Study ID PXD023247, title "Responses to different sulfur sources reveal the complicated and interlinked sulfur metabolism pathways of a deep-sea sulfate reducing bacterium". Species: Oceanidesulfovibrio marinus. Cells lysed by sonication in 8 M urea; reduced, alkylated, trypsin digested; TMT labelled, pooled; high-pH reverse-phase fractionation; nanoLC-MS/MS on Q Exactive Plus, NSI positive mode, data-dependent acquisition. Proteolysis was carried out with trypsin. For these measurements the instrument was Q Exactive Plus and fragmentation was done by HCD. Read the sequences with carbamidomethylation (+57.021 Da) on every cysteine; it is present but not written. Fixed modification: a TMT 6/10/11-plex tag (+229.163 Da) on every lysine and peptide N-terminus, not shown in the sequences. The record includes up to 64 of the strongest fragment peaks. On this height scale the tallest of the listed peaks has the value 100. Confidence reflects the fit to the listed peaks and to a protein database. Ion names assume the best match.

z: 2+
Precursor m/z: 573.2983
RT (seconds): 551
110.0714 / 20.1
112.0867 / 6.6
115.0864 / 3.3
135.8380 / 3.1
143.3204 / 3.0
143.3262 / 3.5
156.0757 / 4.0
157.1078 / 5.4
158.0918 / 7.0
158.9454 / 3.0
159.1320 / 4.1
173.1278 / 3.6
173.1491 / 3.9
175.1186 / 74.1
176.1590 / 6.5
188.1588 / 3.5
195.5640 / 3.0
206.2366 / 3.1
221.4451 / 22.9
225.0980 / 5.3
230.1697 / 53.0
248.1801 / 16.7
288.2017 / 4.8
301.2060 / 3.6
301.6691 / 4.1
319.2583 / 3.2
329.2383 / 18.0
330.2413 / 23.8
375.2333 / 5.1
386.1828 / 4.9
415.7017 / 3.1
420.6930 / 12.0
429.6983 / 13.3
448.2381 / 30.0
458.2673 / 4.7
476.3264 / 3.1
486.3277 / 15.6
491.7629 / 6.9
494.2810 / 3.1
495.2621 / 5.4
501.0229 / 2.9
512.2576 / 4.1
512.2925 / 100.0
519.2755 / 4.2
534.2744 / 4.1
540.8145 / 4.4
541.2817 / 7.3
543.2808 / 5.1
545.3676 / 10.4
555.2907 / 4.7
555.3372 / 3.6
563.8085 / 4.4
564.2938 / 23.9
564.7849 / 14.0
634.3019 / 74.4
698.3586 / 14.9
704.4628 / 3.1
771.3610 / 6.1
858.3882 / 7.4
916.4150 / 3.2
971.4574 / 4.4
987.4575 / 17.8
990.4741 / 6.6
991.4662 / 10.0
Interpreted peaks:
175.12	y1 +R
288.20	y2 +L
375.23	y3 +S
512.29	y4 +H
698.36	y6 +AD
448.24	b1 +W[Dioxidation]
519.28	b2 +A
634.30	b3 +D
771.36	b4 +H
386.18	b4(2+)
858.39	b5 +S
429.70	b5(2+)
157.11	y1-H2O
158.09	y1-NH3
494.28	y4-H2O
495.26	y4-NH3
420.69	b5-H2O(2+)
564.29	precursor-H2O(2+)
564.78	precursor-NH3(2+)
225.10	int(HS)
110.07	immonium H
112.09	immonium R-NH3
230.17	intact tag
Matches:
  W[Dioxidation]ADHSLR	highly likely
Formula: C47[13C]4H77N14[15N]O15
Matched intensity: 65%
Order taken from the database: none